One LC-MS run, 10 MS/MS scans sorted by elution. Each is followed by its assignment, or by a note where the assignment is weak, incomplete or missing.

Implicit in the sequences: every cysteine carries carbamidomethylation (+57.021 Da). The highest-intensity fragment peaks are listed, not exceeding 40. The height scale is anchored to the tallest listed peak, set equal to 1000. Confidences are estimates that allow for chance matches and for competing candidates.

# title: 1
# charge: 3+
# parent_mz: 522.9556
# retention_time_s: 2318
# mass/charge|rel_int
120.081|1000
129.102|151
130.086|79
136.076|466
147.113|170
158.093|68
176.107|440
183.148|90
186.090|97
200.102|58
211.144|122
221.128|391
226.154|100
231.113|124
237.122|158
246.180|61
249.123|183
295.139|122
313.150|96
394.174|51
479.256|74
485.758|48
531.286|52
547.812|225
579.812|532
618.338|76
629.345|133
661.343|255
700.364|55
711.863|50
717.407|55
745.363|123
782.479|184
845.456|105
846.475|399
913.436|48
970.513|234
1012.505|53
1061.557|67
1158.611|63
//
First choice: NATPIVPKPEACIR with an M+1 precursor [tentative]; or VNKMLEKDSLVYK [doubtful]
The fragments do not clearly separate these candidates.
Annotation, assuming the first: a2 158.09, b2 186.09, b5-H2O 479.26, y8++ 485.76, y13-H2O++ 717.41, y6 745.36, y8 970.51

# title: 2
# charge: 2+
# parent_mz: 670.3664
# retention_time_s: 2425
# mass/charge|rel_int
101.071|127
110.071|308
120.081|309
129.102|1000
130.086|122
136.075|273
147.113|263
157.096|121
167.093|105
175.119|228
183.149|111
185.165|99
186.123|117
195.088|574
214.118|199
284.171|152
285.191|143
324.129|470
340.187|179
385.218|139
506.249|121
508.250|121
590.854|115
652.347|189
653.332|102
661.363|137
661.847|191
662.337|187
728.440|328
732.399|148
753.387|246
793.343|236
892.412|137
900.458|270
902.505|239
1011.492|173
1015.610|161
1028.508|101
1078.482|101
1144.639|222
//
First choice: GHEIAVFSLTHK with an M+1 precursor [confident]
Explained intensity: 49% | Protein's organism: Nasonia vitripennis
Annotation: imm(H) 110.07, imm(F) 120.08, y1-H2O 129.10, y1-NH3 130.09, y1 147.11, a2 167.09, b2 195.09, y2 284.17, b3 324.13, y3 385.22, b5 508.25, y6 732.40, y8 902.51, y10 1144.64

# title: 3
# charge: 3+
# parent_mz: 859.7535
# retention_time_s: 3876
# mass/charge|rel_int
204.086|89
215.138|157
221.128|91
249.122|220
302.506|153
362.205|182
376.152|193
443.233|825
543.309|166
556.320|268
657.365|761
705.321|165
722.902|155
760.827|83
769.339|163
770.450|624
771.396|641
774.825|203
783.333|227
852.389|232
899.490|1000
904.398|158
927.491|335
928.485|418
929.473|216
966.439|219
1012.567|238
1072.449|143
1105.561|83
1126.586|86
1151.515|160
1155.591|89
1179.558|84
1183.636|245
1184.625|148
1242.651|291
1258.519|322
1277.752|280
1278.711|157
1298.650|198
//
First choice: GN[-17.0265]HKGDLFNGQQDGNIEITLPNGR [tentative]
Annotation: int. IT 215.14, y4 443.23, y5 556.32, y6 657.37, b7 705.32, y7 770.45, b15-NH3++ 774.83, b15++ 783.33, b8 852.39, y8 899.49, b17++ 904.40, b9 966.44, y9 1012.57, b11 1151.52, y11 1183.64, y12 1298.65

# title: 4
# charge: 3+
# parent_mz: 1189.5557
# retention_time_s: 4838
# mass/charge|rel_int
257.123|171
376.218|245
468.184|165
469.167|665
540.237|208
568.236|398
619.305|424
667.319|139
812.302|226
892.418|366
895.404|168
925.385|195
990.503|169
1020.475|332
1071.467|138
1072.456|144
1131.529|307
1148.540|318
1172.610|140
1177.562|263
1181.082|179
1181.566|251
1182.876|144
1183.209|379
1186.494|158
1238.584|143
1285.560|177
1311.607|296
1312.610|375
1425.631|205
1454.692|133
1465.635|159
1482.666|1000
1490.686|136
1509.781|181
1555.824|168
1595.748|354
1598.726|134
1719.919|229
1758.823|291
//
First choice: QQNDVDELFDVKNNFYIGNYQQCINETQK with an M+2 precursor [fairly confident]
Explained intensity: 80% | Protein's organism: Nasonia vitripennis
Annotation: b2 257.12, y3 376.22, b4-H2O 468.18, b4-NH3 469.17, b5-NH3 568.24, y5 619.31, b7-NH3 812.30, y7 892.42, b15-NH3++ 895.40, b8-NH3 925.39, y8 1020.48, b9-H2O 1071.47, b9-NH3 1072.46, y18++ 1131.53, y9 1148.54, y19++ 1181.08, precursor-H2O+++ 1182.88, precursor-NH3+++ 1183.21, b10-H2O 1186.49, y20++ 1238.58, b11-H2O 1285.56, y10 1311.61, y10 isotope 1312.61, y11 1425.63, y12-NH3 1465.64, y12 1482.67, y24++ 1490.69, y13 1595.75, y14 1758.82

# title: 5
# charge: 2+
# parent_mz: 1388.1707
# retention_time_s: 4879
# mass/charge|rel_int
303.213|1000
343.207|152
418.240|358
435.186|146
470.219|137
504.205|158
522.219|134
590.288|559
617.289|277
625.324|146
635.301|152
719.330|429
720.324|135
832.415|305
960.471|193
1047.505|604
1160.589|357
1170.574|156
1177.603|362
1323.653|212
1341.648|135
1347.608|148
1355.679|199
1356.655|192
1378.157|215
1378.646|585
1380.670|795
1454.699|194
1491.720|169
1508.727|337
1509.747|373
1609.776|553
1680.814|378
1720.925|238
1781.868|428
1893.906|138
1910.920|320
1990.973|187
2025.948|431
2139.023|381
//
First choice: GTEFSILDETATQGYLSQIEGDDKR with an M+2 precursor [confident]
Explained intensity: 75% | Protein's organism: Nasonia vitripennis
Annotation: y2 303.21, y3 418.24, b4 435.19, b5-H2O 504.21, b5 522.22, y5 590.29, b6-H2O 617.29, b6 635.30, y6 719.33, y7 832.42, y8 960.47, y9 1047.51, y10 1160.59, y11 1323.65, precursor-H2O++ 1378.16, precursor-NH3++ 1378.65, y12 1380.67, y13 1508.73, y14 1609.78, y15 1680.81, y16 1781.87, y17 1910.92, y18 2025.95, y19 2139.02

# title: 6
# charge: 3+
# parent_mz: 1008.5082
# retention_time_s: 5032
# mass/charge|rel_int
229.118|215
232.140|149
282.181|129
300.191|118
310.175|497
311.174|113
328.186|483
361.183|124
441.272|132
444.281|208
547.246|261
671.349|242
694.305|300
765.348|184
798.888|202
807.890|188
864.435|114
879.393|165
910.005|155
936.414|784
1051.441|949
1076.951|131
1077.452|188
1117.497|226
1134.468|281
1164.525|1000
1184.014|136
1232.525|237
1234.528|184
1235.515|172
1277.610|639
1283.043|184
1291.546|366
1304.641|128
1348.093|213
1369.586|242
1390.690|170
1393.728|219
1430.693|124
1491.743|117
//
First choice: GAGSIADAMADKTQLTTLILDGNAFGEEGR with an M+1 precursor [fairly confident]
Explained intensity: 49% | Protein's organism: Nasonia vitripennis
Annotation: int. LD 229.12, y2 232.14, y3 361.18, y5 547.25, y7 765.35, b17-H2O++ 807.89, b18-H2O++ 864.44, y8 879.39, y9 936.41, y10 1051.44, y11 1164.53, y12 1277.61, y13 1390.69, b15 1430.69, y14 1491.74

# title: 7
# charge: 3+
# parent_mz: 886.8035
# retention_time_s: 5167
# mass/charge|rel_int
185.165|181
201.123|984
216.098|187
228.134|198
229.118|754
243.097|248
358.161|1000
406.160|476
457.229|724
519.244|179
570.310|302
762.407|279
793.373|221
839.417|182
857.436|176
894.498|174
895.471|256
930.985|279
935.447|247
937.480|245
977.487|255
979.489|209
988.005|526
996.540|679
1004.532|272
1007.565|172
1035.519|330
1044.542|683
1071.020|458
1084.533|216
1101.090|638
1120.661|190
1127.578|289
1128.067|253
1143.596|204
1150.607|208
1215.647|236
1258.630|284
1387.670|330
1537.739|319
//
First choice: DIEVILNALEDSDLIEISEDRKK with an M+1 precursor [fairly confident]
Explained intensity: 54% | Protein's organism: Nasonia vitripennis
Annotation: a2 201.12, int. LN 228.13, b2 229.12, b3 358.16, b4 457.23, b5 570.31, y6 762.41, y15++ 895.47, y16++ 930.99, y17-NH3++ 979.49, y17++ 988.01, y8 1004.53, y18-H2O++ 1035.52, y18++ 1044.54, y19++ 1101.09, y20++ 1150.61

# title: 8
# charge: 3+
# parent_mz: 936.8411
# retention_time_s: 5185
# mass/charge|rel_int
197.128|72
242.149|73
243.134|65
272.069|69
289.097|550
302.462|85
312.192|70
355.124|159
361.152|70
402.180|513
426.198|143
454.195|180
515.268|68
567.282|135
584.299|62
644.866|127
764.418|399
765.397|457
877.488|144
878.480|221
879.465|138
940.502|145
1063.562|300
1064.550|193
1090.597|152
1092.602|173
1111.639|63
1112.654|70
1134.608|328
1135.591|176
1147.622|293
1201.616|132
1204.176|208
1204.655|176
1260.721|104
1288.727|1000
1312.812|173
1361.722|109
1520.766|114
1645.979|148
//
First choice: CQLLNGTSMASPHVTGAVAVLISGLIAK [tentative]
Annotation: int. AVA 242.15, b2-NH3 272.07, b2 289.10, b3 402.18, b4 515.27, y23++ 1090.60, y24++ 1147.62, y25++ 1204.18, y26++ 1260.72, y14 1312.81, y17 1645.98

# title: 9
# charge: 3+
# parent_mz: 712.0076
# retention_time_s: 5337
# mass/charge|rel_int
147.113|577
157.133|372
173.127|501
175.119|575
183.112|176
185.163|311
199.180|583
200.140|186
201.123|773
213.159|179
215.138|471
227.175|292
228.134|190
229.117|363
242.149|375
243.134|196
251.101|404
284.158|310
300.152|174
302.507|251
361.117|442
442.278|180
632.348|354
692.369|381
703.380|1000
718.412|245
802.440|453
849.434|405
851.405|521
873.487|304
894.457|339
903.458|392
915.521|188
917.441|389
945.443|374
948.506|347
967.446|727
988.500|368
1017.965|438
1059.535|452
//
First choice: not identified

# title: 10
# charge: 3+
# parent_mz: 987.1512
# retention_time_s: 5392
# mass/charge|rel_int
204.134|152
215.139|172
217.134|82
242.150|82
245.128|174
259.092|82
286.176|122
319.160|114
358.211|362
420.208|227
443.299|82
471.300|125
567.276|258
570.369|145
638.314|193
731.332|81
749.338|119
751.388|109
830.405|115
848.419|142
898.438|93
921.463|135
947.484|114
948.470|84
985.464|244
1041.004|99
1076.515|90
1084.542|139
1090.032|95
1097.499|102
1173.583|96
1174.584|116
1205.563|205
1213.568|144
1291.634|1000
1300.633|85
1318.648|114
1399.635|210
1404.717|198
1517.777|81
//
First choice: FGSAGETVVVEELLQGEEVSM[+15.9949]LAFTDGK with an M+1 precursor [confident]
Explained intensity: 51% | Protein's organism: Nasonia vitripennis
Annotation: y2 204.13, int. LQ 242.15, int. EE 259.09, y3 319.16, y4 420.21, y5 567.28, y6 638.31, b8-H2O 731.33, b8 749.34, y7 751.39, b9-H2O 830.41, b9 848.42, y8 898.44, y9-CH4SO 921.46, b10 947.48, y9 985.46, b11 1076.52, y10 1084.54, b12 1205.56, y11 1213.57, b13-H2O 1300.63, b13 1318.65, y13 1399.64

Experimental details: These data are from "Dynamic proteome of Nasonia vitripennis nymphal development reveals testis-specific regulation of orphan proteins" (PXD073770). Organism of origin: Nasonia vitripennis. Protease used: trypsin. The peptides were measured on Q Exactive HF.